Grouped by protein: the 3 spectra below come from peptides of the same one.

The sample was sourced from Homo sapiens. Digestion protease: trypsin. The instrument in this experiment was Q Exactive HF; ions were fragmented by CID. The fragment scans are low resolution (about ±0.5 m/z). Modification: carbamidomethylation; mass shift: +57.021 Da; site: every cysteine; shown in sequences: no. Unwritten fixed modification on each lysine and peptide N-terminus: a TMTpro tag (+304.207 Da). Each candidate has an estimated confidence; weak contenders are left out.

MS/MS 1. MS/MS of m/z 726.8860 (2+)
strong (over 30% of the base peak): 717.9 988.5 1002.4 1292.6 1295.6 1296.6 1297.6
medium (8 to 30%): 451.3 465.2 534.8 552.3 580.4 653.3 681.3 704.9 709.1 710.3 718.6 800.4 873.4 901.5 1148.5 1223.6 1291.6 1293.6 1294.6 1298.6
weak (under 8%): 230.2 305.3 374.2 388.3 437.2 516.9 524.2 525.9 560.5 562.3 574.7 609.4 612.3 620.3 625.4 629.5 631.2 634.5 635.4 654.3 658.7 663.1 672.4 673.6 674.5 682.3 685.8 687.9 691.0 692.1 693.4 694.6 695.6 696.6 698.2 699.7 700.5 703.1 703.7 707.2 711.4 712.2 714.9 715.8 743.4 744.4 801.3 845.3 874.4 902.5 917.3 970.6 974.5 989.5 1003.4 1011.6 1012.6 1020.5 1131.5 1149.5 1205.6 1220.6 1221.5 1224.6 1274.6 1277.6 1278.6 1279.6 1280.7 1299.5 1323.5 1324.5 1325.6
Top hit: CSTGYEK, probability 99%
Fragment annotation:
- b6, 1002.4
- precursor-H2O 2+, 717.9
- y6, 988.5
- y1, 451.3
- y4, 800.4
- b1, 465.2
- y2, 580.4
- b5, 873.4
- y5, 901.5
- b3, 653.3
- b2, 552.3
- b6 isotope, 1003.4
- y3, 743.4
- a1, 437.2
- y6 isotope, 989.5
- b3-H2O, 635.4
- a6, 974.5
- y2-H2O, 562.3
- y5 isotope, 902.5
- a3, 625.4
- a2, 524.2
- y3 isotope, 744.4
- y4 isotope, 801.3
- y6-H2O, 970.6
- b3 isotope, 654.3
- b5 isotope, 874.4

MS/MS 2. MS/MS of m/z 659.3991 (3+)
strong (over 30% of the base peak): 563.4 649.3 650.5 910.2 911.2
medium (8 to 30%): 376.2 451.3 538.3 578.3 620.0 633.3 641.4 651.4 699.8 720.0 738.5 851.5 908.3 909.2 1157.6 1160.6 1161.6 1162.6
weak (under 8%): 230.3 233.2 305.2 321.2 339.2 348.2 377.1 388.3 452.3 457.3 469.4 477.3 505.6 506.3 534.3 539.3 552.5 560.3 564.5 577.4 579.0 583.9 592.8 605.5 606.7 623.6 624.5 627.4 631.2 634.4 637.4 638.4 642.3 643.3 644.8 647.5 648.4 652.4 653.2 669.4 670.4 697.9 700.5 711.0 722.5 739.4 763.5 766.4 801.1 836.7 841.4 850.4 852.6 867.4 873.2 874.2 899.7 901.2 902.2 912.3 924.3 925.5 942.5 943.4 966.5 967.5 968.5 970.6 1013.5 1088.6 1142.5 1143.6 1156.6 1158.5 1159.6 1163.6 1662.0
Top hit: ASDKDITVSK, probability 99%
Fragment annotation:
- b5 2+, 563.4
- y5, 851.5
- b6 2+, 620.0
- y2, 538.3
- y7 2+, 699.8
- y4, 738.5
- b3, 578.3
- b8 2+, 720.0
- y1, 451.3
- b1, 376.2
- y3, 637.4
- y5 isotope, 852.6
- b8-H2O 2+, 711.0
- y9 2+, 801.1
- b3-H2O, 560.3
- b9 2+, 763.5
- a1, 348.2
- y2 isotope, 539.3
- y4 isotope, 739.4
- y1 isotope, 452.3
- b1 isotope, 377.1
- y3 isotope, 638.4

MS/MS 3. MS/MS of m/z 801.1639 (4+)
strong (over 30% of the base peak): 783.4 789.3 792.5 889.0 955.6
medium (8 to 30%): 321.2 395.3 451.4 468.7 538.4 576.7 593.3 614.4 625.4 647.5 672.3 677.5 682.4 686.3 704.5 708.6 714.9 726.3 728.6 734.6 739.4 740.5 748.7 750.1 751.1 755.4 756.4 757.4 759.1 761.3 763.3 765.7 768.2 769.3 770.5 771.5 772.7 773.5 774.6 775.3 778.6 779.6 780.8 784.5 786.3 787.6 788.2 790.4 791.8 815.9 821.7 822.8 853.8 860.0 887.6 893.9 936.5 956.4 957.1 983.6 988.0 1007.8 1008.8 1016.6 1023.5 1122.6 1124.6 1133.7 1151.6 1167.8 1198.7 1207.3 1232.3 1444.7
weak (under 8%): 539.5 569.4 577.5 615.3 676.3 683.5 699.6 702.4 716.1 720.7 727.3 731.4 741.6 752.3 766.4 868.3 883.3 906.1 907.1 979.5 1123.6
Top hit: CQPVFSFGNSEQTKDENSSK, probability 99%
Fragment annotation:
- b4, 789.3
- y1, 451.4
- y2, 538.4
- y4, 739.4
- y3, 625.4
- b10 2+, 714.9
- y13 2+, 1016.6
- b11 2+, 779.6
- b13 2+, 893.9
- b5, 936.5
- b2, 593.3
- y8 2+, 759.1
- y7 2+, 708.6
- y12 2+, 988.0
- y10 2+, 887.6
- y6, 983.6
- b6, 1023.5
- y4 isotope, 740.5
- b4 isotope, 790.4
- b15 2+, 1167.8
- b16 2+, 1232.3
- y15 2+, 1133.7
- y16 2+, 1207.3
- y2 isotope, 539.5

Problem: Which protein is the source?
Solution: Nuclear pore complex protein Nup153 (NUP153, P49790).

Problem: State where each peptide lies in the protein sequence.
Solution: ASDKDITVSK (191-200), CSTGYEK (404-410), CQPVFSFGNSEQTKDENSSK (1129-1148).

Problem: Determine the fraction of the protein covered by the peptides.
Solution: Covered residues: 37/1475 (3%).